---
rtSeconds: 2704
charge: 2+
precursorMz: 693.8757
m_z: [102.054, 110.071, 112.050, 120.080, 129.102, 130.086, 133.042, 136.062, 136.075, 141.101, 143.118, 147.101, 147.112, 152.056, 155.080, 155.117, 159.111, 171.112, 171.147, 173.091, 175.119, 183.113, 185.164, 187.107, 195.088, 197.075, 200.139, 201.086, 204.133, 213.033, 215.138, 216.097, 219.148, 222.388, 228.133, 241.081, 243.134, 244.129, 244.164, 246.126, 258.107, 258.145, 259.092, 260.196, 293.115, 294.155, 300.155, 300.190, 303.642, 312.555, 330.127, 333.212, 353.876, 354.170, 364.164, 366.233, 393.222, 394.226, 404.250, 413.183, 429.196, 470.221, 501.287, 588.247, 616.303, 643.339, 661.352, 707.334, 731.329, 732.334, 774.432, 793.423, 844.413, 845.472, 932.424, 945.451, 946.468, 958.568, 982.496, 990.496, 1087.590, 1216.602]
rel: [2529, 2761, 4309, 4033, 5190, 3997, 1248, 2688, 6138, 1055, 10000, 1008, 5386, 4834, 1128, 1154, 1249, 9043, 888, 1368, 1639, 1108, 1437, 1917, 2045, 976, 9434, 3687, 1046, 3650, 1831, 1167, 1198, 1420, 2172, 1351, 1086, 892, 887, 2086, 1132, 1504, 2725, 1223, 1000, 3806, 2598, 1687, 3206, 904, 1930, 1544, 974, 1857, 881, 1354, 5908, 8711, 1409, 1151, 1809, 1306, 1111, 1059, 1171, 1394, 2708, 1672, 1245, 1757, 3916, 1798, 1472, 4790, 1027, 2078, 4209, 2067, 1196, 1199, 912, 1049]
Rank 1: VAEELALEQAK(cm)K
Probability correct: 0.75
Also possible: none in contention
Precursor neutral mass: 1385.737 Da
Fragment assignments: 102.054 is E immonium; 129.102 is y1-H2O; 130.086 is y1-NH3; 143.118 is a2; 147.112 is y1; 171.112 is b2; 300.155 is b3; 330.127 is AEE internal; 333.212 is y2; 404.250 is y3; 429.196 is b4; 643.339 is y5-H2O; 661.352 is y5; 774.432 is y6; 845.472 is y7; 1087.590 is y9

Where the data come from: The study's record names Caenorhabditis elegans and Homo sapiens. Cleavage enzyme: trypsin. Data were collected with HCD fragmentation on Q Exactive HF.